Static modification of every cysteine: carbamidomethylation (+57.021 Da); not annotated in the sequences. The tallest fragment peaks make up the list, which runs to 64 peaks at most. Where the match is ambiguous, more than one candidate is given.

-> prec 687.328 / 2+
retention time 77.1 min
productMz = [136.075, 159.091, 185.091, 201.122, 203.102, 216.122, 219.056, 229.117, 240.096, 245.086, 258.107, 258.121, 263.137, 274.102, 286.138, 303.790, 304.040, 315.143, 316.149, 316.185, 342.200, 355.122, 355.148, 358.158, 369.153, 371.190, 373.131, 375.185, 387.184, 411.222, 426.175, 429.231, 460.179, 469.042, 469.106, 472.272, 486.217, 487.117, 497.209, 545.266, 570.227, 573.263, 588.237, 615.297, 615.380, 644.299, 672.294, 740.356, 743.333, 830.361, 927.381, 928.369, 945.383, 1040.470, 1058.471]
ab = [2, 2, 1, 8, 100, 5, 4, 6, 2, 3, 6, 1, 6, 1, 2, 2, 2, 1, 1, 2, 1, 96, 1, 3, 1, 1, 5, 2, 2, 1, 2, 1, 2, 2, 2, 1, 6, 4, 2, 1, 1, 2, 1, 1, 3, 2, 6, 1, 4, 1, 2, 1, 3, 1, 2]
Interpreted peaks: 203.10 y2+, 316.19 y3+, 229.12 b2+, 358.16 b3+, 486.22 b4+, 672.29 b5+, 743.33 b6+, 830.36 b7+, 945.38 b8+, 1058.47 b9+, 185.09 y2-H2O+, 927.38 b8-H2O+, 928.37 b8-NH3+, 1040.47 b9-H2O+, 201.12 a2+, 644.30 a5+, 240.10 int EQ-H2O, 258.11 int EQ, 258.12 int WA, 274.10 int ASD, 315.14 int QW, 316.15 int SDL, 342.20 int DLL, 371.19 int IEQ, 387.18 int ASDL, 429.23 int SDLL, 460.18 int WASD, 159.09 immonium W
Assignment: DIEQWASDLLPS 0.99
Calculated monoisotopic mass: 1372.6511 Da; Bonds covered: 9 of 11; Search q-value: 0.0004; Protein: 40S ribosomal protein S15a-like (LOC116303416, A0A6P8IRB2); Protein positions: 85-96; Termini: one end was not made by the enzyme; Order not shown by the fragments: D1-I2, P11-S12

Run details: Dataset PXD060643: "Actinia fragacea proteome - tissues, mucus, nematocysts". Sample: Actinia fragacea. The sample: extract: SDT buffer protein extract, trypsin digest. Proteolytic enzyme: trypsin. The spectra come from Q Exactive HF, and fragmentation was by HCD.